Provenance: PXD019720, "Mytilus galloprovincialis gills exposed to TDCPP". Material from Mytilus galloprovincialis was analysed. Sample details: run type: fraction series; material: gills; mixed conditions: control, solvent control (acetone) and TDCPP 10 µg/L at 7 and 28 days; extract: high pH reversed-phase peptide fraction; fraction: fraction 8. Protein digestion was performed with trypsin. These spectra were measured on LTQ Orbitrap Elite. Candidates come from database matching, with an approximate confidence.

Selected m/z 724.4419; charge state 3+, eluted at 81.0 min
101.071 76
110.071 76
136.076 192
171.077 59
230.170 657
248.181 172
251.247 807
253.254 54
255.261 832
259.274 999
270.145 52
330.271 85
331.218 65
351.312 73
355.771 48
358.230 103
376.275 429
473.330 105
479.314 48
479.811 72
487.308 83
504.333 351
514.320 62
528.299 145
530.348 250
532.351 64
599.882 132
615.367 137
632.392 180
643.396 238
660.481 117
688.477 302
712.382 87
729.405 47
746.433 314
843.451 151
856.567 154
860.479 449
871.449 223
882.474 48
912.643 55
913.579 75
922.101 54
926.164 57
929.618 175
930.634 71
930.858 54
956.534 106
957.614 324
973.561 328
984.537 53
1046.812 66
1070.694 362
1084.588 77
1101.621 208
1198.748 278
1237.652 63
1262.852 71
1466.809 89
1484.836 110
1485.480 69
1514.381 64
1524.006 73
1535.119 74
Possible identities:
1. (tmt)-TK(tmt)PATIQLNNQQK(tmt) (99%)
Modifications: a TMT 6/10/11-plex tag on the N-terminus, a TMT 6/10/11-plex tag on K2 and a TMT 6/10/11-plex tag on K13; Molecular formula: C87[13C]12H170N23[15N]3O27; Explained intensity: 50%; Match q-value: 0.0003; From protein: Centrin-1 (MGAL_10B019251, A0A8B6H194); Taxon: Mytilus galloprovincialis
Peak annotations:
101.07 Q immonium
230.17 tag ion
270.15 int PAT
331.22 b1
376.28 y1
479.31 b5++
487.31 y2-NH3
504.33 y2
599.88 b7++
615.37 y3-NH3
632.39 y3
660.48 a2
688.48 b2
729.41 y4-NH3
746.43 y4
843.45 y5-NH3
856.57 b4
860.48 y5
929.62 a5
956.53 y6-NH3
957.61 b5
973.56 y6
1070.69 b6
1084.59 y7-NH3
1101.62 y7
1198.75 b7
1466.81 y11-NH3